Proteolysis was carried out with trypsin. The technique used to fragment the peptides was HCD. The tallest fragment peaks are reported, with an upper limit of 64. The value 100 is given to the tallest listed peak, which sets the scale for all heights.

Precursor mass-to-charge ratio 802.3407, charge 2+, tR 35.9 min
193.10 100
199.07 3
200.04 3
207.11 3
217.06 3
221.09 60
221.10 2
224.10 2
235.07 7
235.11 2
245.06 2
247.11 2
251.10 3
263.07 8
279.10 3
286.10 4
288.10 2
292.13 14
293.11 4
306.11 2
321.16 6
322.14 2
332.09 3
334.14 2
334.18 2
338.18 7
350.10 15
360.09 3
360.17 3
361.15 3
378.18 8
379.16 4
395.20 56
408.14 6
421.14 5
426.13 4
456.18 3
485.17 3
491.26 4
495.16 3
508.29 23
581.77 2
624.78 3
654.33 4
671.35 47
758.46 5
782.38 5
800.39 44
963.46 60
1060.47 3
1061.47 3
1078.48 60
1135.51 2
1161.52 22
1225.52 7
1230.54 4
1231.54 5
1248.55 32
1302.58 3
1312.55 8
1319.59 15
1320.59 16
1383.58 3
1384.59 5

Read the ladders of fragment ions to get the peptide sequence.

A neutral mass of 1602.667 Da follows from the precursor at m/z 802.3407 with charge 2+.

y ladder, starting at 19.018 for water plus a proton, read from the C-terminus:
y2 338.18: +319.16 = a gap that may be R + Y (this step gives no order)
y3 395.20: +57.02 = G
y4 508.29: +113.09 = L/I
y5 671.35: +163.06 = Y
y6 800.39: +129.04 = E
y7 963.46: +163.07 = Y
y8 1078.48: +115.02 = D
y9 1225.52: +147.04 = M(+15.99)
y10 1312.55: +87.03 = S
y11 1383.58: +71.03 = A
From the last y ion to the intact peptide (MH+): 220.09 = a gap that may be G + Y (this step gives no order)

b ladder, starting at 1.007 for a proton, read from the N-terminus:
b2 221.09: +220.08 = a gap that may be G + Y (this step gives no order)
b3 292.13: +71.04 = A
b4 379.16: +87.03 = S

The steps fix {220.08}ASM[Oxidation]DYEYLG{319.16}, where a mass stands for residues that they leave open. Any L could be I.

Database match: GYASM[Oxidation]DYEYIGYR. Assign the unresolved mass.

GY accounts for the 220.08 gap (calc. 220.085).
YR accounts for the 319.16 gap (calc. 319.164).
Whole peptide: calculated 1602.666 Da, measured 1602.667.

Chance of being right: 99%
Assignments: 193.10 is a2, 1078.48 is y8, 221.09 is b2, 963.46 is y7, 395.20 is y3, 671.35 is y5, 800.39 is y6, 1248.55 is y10-CH4SO, 508.29 is y4, 1161.52 is y9-CH4SO, 1320.59 is y11-CH4SO isotope, 350.10 is SM[Oxidation]D internal, 1319.59 is y11-CH4SO, 292.13 is b3, 263.07 is M[Oxidation]D internal, 1312.55 is y10, 378.18 is y3-NH3, 235.07 is SM[Oxidation] internal, 1225.52 is y9, 338.18 is y2, 408.14 is DYE internal, 321.16 is y2-NH3, 421.14 is ASM[Oxidation]D internal, 1384.59 is y11 isotope, 782.38 is y6-H2O, 491.26 is y4-NH3, 293.11 is YE internal, 426.13 is M[Oxidation]DY internal, 654.33 is y5-NH3, 379.16 is b4, 1061.47 is y8-NH3, 279.10 is DY internal, 332.09 is SM[Oxidation]D-H2O internal, 361.15 is b4-H2O, 1383.58 is y11, 217.06 is SM[Oxidation]-H2O internal, 456.18 is YEY internal, 207.11 is YA-CO internal, 251.10 is DY-CO internal, 1060.47 is y8-H2O, 235.11 is YA internal, 306.11 is ASM[Oxidation] internal, 288.10 is ASM[Oxidation]-H2O internal, 322.14 is YAS internal, 334.18 is YIG internal